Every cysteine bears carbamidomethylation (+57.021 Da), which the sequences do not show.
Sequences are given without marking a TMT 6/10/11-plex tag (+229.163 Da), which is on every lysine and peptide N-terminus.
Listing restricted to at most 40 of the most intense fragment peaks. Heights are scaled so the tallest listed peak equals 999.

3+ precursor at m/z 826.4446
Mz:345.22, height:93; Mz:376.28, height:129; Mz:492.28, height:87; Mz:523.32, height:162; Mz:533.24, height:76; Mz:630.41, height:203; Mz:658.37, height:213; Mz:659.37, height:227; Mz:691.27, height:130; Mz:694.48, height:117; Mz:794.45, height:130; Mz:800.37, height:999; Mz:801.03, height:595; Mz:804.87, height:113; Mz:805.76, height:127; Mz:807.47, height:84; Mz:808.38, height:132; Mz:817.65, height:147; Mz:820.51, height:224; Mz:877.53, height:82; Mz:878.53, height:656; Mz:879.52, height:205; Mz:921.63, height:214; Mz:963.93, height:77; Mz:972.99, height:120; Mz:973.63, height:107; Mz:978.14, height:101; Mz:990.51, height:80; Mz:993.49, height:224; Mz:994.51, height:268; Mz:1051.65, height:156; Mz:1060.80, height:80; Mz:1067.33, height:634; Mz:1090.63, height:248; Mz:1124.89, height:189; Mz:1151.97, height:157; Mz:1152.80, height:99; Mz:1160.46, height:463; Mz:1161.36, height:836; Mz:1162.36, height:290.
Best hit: DGMSAEGLLRQPDAGNIFK (99%)
Modified residues: only the fixed ones; Formula: C102[13C]8H179N27[15N]2O33S; Calculated monoisotopic mass: 2476.3150 Da; Precursor mass error: -1.2 ppm; Matched intensity: 58%; Bonds covered: 13 of 18; Protein: Regucalcin (Rgn, Q03336); Protein's organism: Rattus norvegicus; Precursor neutral mass: 2476.312 Da; Order not fixed by the main ion series: G2-M3, S4-A5, E6-G7, L9-R10, G15-N16
Matched peaks: b1 = 345.22, y1 = 376.28, y2 = 523.32, b3 = 533.24, b10++ = 630.41, b5 = 691.27, b11++ = 694.48, b13++ = 800.37, y12++ = 801.03, y5 = 807.47, b7 = 877.53, y6 = 878.53, y6 13C = 879.52, b16++ = 921.63, y16-H2O++ = 963.93, y16++ = 972.99, b17++ = 978.14, b8 = 990.51, y7 = 993.49, b18++ = 1051.65, y18++ = 1067.33, y8 = 1090.63

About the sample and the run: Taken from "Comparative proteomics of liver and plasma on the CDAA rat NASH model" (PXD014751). Sample species: Rattus norvegicus. Experimental condition: strain: Han Wistar (RjHan:WI); time: 12 weeks on diet; diet: CDAA and CSAA animals mixed in one TMT plex. Enzyme: trypsin. The spectra come from Orbitrap Fusion Lumos, and fragmentation was by CID. MS2 resolution: low (0.5 m/z tolerance).